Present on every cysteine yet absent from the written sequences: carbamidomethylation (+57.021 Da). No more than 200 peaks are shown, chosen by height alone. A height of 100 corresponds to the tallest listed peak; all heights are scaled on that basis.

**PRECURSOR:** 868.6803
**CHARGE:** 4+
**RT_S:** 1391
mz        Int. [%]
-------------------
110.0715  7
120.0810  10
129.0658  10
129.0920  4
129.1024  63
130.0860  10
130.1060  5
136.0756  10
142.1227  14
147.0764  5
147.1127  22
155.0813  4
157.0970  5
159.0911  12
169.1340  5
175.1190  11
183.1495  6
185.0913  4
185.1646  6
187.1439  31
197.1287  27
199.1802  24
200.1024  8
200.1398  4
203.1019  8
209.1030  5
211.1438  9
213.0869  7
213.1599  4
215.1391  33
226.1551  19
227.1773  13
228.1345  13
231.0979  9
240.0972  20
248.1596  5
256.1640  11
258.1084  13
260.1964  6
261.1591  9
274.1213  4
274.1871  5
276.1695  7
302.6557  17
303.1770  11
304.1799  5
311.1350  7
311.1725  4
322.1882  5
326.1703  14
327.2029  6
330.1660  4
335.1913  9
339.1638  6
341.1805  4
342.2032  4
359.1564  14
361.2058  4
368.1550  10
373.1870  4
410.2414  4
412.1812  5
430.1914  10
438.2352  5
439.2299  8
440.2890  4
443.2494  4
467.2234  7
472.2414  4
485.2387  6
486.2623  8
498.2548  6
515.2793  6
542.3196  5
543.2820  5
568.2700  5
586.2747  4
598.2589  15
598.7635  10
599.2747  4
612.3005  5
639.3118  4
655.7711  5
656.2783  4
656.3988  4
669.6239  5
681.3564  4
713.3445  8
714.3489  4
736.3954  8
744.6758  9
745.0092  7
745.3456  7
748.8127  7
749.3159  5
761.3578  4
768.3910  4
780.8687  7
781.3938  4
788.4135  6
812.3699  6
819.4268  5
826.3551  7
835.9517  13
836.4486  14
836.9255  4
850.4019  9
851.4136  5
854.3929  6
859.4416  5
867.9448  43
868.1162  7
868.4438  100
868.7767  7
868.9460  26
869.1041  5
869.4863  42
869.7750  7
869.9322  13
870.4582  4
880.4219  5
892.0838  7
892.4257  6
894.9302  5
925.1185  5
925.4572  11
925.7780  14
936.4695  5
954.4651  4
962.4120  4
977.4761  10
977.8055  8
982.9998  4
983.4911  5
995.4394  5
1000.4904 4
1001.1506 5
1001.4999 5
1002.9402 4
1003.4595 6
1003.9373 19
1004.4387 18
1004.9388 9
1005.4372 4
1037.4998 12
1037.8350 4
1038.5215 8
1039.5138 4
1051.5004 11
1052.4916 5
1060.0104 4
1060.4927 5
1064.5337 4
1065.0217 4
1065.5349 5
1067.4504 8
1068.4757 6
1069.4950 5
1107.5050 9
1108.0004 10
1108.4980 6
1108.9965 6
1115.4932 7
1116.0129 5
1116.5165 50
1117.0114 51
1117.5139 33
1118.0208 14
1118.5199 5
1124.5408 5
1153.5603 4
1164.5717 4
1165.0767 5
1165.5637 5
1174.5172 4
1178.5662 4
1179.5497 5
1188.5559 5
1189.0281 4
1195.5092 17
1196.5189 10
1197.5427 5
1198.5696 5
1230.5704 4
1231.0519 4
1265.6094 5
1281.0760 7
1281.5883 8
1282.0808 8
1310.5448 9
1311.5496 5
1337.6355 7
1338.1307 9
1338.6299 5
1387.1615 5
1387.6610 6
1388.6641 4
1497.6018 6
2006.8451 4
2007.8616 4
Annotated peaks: 110.0715 immonium H, 129.1024 y1-H2O, 130.0860 y1-NH3, 130.1060 y1-H2O M+1, 136.0756 immonium Y, 147.1127 y1, 159.0911 immonium W, 187.1439 a2, 197.1287 b2-H2O, 215.1391 b2, 228.1345 AGV internal, 248.1596 y2, 256.1640 GVV internal, 326.1703 b3-H2O, 327.2029 AGVV internal, 330.1660 TLD internal, 335.1913 y3, 341.1805 DPK internal, 359.1564 TEQ internal, 430.1914 TEQA internal, 438.2352 DPKP internal, 443.2494 LTLD internal, 472.2414 b4, 498.2548 y4, 515.2793 a5, 543.2820 b5, 598.2589 y11++, 598.7635 y11++ M+1, 612.3005 y5, 655.7711 y12++, 656.2783 y12++ M+1, 669.6239 y18+++, 681.3564 b7-H2O, 713.3445 y6, 714.3489 y6 M+1, 744.6758 y20+++, 745.0092 y20+++ M+1, 745.3456 y20+++ M+2, 748.8127 y13++, 749.3159 y13++ M+1, 781.3938 b8-NH3, 850.4019 y7, 854.3929 y23+++, 892.0838 y24+++, 892.4257 y24+++ M+1, 925.1185 y25+++, 925.4572 y25+++ M+1, 995.4394 y18-NH3++, 1003.9373 y18++, 1004.4387 y18++ M+1, 1004.9388 y18++ M+2, 1005.4372 y18++ M+3, 1067.4504 y9, 1107.5050 y20-H2O++, 1108.0004 y20-H2O++ M+1, 1108.4980 y20-H2O++ M+2, 1108.9965 y20-H2O++ M+3, 1116.5165 y20++, 1117.0114 y20++ M+1, 1117.5139 y20++ M+2, 1118.0208 y20++ M+3, 1195.5092 y11, 1196.5189 y11 M+1, 1230.5704 y22++, 1281.0760 y23++, 1281.5883 y23++ M+1, 1282.0808 y23++ M+2, 1310.5448 y12, 1311.5496 y12 M+1, 1337.6355 y24++, 1338.1307 y24++ M+1, 1338.6299 y24++ M+2, 1387.1615 y25++, 1387.6610 y25++ M+1, 2006.8451 y18, 2007.8616 y18 M+1
Suggested sequence: ITEQAGVVLTLDPKPIQGDWN[+0.9840]GAGCHTNYSTK (very strong, 99%)
Modifications: deamidation on N21 | Precursor error: +4.2 ppm | Explained intensity: 45% | Bond coverage: 20 of 31 | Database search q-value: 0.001 | Protein: Glutamine synthetase (LOC100842712, I1J2T4)

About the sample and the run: Organism(s): Brachypodium distachyon. Proteolysis was carried out with trypsin. Acquisition details: instrument Q Exactive HF, fragmentation HCD.